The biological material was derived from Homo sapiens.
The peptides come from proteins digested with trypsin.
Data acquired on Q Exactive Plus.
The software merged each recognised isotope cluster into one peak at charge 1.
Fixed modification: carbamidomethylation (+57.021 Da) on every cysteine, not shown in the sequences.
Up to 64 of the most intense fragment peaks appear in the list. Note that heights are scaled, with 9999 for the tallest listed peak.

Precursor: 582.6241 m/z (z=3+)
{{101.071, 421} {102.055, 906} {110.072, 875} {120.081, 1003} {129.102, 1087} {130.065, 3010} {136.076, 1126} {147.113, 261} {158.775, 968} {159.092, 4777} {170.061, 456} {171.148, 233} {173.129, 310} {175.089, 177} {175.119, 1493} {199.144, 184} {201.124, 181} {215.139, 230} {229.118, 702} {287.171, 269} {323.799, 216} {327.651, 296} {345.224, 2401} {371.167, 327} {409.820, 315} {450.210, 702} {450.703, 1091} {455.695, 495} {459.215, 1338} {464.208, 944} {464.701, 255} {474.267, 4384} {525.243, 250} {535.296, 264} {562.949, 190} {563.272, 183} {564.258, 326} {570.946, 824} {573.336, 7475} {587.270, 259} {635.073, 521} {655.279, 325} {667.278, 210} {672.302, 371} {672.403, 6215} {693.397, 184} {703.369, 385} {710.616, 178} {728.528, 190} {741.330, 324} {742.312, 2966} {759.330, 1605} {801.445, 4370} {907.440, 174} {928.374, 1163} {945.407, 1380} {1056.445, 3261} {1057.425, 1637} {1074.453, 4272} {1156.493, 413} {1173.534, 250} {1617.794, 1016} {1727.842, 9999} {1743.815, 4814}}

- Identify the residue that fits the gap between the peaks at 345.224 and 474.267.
  Observed 129.043, residue mass 129.043, matched to glutamate (E).

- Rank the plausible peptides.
  QGSRQDSWEVVEGLR [99%]

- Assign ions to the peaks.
  - y1 +R, 175.119
- y3 +GL, 345.224
- y4 +E, 474.267
- y5 +V, 573.336
- y5++, 287.171
- y6 +V, 672.403
- y7 +E, 801.445
- y14, 1617.794
- b6, 672.302
- b7 +S, 759.330
- b8 +W, 945.407
- b9 +E, 1074.453
- b10 +V, 1173.534
- b10++, 587.270
- b6-NH3, 655.279
- b6-H2O++, 327.651
- b7-H2O, 741.330
- b7-NH3, 742.312
- b7-H2O++, 371.167
- b8-H2O++, 464.208
- b8-NH3++, 464.701
- b9-H2O, 1056.445
- b9-NH3, 1057.425
- b10-NH3, 1156.493
- a1, 101.071
- internal VV-CO, 171.148
- internal VV, 199.144
- internal EV-CO, 201.124
- internal EV, 229.118
- imm(E), 102.055
- imm(W), 159.092

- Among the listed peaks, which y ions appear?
  y1, y3, y4, y5, y6, y7 and y14.